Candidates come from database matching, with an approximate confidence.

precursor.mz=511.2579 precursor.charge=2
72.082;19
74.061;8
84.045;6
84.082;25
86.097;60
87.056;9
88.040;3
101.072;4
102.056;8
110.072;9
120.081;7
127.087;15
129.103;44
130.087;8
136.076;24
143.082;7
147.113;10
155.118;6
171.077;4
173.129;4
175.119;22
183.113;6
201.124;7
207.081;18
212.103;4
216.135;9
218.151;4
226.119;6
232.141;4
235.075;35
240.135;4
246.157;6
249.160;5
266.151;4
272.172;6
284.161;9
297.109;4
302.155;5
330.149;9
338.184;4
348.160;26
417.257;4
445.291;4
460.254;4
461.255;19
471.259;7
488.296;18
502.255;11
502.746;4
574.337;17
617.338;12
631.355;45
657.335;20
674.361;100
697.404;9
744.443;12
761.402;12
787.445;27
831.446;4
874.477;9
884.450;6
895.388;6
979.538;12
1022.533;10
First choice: M[Oxidation]SIGEAK[Carbamyl]AR - 90%
Modified residues: oxidation on M1 and carbamylation on K7 | Monoisotopic mass: 1020.5022 Da | Matched intensity: 50% | Bonds covered: 8 of 8 | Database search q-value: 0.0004 | Observed mass: 1020.501 Da
Identified fragments:
  84.045 imm. E-H2O
  86.097 imm. L/I
  102.056 imm. E
  171.077 b2-CH4SO
  173.129 SI-CO internal
  175.119 y1
  183.113 SI-H2O internal
  201.124 SI internal
  207.081 a2
  235.075 b2
  246.157 y2
  284.161 b3-CH4SO
  330.149 b3-H2O
  348.160 b3
  417.257 y3
  488.296 y4
  502.255 parent-H2O²⁺
  502.746 parent-NH3²⁺
  617.338 y5
  657.335 y6-NH3
  674.361 y6
  787.445 y7
  874.477 y8

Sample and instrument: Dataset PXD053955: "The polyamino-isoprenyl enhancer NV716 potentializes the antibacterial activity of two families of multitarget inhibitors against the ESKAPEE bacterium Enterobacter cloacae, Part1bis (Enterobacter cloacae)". Sample from Enterobacter cloacae. Sample conditions: strain: ATCC 23355; material: cell lysate; extract: streptavidin enrichment of click-labelled proteins. Enzymatic digestion was performed using trypsin. Recorded on Q Exactive Plus. The peak lists were processed by MaxQuant, which moves fragments of known charge to their 1+ m/z.